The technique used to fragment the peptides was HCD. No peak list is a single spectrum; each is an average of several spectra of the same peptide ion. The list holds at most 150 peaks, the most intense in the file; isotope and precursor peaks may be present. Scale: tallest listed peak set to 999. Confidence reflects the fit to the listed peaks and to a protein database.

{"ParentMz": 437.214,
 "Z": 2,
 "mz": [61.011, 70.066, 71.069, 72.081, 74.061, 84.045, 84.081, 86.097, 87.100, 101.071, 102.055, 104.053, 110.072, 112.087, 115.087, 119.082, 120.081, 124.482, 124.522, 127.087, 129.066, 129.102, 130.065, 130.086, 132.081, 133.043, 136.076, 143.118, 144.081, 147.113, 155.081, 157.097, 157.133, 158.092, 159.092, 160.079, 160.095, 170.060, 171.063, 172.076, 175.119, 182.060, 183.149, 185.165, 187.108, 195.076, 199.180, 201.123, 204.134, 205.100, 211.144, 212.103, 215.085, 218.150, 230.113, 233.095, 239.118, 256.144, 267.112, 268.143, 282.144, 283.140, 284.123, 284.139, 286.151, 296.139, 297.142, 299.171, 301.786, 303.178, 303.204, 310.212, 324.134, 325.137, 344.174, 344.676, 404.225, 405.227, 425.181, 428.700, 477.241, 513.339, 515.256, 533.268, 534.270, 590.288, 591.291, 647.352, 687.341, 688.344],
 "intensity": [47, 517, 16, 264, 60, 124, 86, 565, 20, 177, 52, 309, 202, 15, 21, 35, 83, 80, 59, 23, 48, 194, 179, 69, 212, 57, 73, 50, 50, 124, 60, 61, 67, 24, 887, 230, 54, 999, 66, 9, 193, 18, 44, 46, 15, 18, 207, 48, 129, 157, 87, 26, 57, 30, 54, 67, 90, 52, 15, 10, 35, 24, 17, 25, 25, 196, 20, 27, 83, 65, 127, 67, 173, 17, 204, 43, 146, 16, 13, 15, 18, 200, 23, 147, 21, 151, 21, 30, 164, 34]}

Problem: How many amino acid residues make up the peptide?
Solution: It contains 7 residues.

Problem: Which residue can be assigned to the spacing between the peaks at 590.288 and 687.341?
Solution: That is a gap of 97.053, so it matches proline (P) (residue mass 97.053).

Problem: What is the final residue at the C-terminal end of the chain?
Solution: R, that is, arginine.

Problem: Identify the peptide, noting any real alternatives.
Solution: WPGETQR
Assignment confidence: confident

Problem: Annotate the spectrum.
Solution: 159.092: immonium W | 70.066: immonium P | 344.174: y6²⁺ | 175.119: y1 | 101.071: immonium Q | 687.341: y6 | 590.288: y5 | 533.268: y4 | 404.225: y3 | 84.045: immonium E-H2O | 303.178: y2 | 74.061: immonium T | 160.095: immonium W isotope | 256.144: a2 | 102.055: immonium E | 344.676: y6²⁺ isotope | 688.344: y6 isotope | 284.139: b2 | 286.151: y2-NH3 | 158.092: y1-NH3 | 515.256: y4-H2O | 591.291: y5 isotope | 534.270: y4 isotope | 284.123: int(PGE) | 71.069: immonium P isotope | 405.227: y3 isotope | 112.087: immonium R-NH3 | 428.700: precursor-NH3²⁺

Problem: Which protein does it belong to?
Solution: 3-octaprenyl-4-hydroxybenzoate carboxy-lyase (ubiD, P0AAB4), residues 459 to 465.